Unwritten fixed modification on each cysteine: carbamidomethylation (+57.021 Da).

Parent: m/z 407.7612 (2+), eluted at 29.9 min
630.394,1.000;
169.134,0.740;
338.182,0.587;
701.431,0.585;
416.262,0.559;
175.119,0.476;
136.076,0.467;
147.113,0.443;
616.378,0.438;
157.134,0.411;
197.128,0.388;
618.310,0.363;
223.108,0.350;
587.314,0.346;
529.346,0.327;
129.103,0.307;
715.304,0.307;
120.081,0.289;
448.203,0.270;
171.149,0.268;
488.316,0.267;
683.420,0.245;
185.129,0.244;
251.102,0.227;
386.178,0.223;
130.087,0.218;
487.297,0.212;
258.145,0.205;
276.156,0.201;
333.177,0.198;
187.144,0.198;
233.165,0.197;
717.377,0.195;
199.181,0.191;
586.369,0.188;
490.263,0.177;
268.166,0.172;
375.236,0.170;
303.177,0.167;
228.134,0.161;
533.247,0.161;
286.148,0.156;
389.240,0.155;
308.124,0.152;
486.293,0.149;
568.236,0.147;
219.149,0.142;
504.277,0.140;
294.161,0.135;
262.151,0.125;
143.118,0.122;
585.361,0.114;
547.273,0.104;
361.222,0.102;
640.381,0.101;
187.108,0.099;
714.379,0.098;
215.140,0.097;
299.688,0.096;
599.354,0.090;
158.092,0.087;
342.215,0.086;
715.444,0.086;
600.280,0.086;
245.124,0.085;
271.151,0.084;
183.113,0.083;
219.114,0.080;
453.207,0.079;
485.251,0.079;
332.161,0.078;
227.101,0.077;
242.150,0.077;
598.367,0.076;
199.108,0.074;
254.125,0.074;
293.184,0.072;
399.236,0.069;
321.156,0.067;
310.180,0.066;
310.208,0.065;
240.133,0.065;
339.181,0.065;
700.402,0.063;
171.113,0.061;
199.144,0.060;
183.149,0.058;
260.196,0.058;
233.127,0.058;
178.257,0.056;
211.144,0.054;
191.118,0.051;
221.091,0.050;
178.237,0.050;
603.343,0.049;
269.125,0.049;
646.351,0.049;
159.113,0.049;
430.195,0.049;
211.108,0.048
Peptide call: LATLIQR, almost certain, 99%
Modifications: none; Chemical formula: C36H67N11O10; Monoisotopic mass: 813.5072 Da; Error: +0.7 ppm; Bond coverage: 6 of 6; Stretches of unproven order: none
What each peak is:
- 157.134: a2
- 158.092: y1-NH3
- 175.119: y1
- 185.129: b2
- 268.166: b3-H2O
- 286.148: y2-NH3
- 303.177: y2
- 342.215: y6-H2O++
- 399.236: y3-NH3
- 416.262: y3
- 529.346: y4
- 630.394: y5
- 683.420: y6-H2O
- 701.431: y6
Probably mixed in: NRDFTPVIEK, 3+, precursor 406.89. Ions: y1 147.113, b2 271.151, y2 276.156, b3 386.178, y3 389.240, b4 533.247, y5 585.361

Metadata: Source species: Moorella thermoacetica ATCC 39073. The proteins underwent trypsin digestion. Instrument: Orbitrap Fusion Lumos (fragmentation by HCD).